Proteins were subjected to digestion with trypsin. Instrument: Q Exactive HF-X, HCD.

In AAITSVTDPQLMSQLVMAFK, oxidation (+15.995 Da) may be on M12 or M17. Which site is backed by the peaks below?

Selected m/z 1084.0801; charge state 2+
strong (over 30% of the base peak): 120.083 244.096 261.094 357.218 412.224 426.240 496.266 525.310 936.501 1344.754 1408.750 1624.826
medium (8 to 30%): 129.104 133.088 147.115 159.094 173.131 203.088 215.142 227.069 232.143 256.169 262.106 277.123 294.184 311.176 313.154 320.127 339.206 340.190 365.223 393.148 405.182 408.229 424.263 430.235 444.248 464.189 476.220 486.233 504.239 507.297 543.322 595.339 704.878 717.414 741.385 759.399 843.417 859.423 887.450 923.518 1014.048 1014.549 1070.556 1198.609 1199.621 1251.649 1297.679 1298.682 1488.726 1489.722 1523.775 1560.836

Placement on M12 fits y4 at 496.266, y5 at 595.339 and y8 at 923.518; placement on M17 does not. The residue carrying it is M12: AAITSVTDPQLM(ox)SQLVMAFK.

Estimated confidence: secure, 99%
Fragment assignments: 1408.75 y12 | 525.31 b6-H2O | 496.27 y4 | 1624.83 y14 | 1344.75 y12-CH4SO | 357.22 b4 | 120.08 immonium F | 426.24 b5-H2O | 129.10 y1-H2O | 704.88 y12^2 | 365.22 y3 | 1523.78 y13 | 294.18 y2 | 1070.56 y9 | 256.17 b3 | 1560.84 y14-CH4SO | 147.12 y1 | 339.21 b4-H2O | 595.34 y5 | 215.14 IT internal | 923.52 y8 | 759.40 b8 | 476.22 QLM(ox)S internal | 543.32 b6 | 444.25 b5 | 741.39 b8-H2O | 203.09 MA internal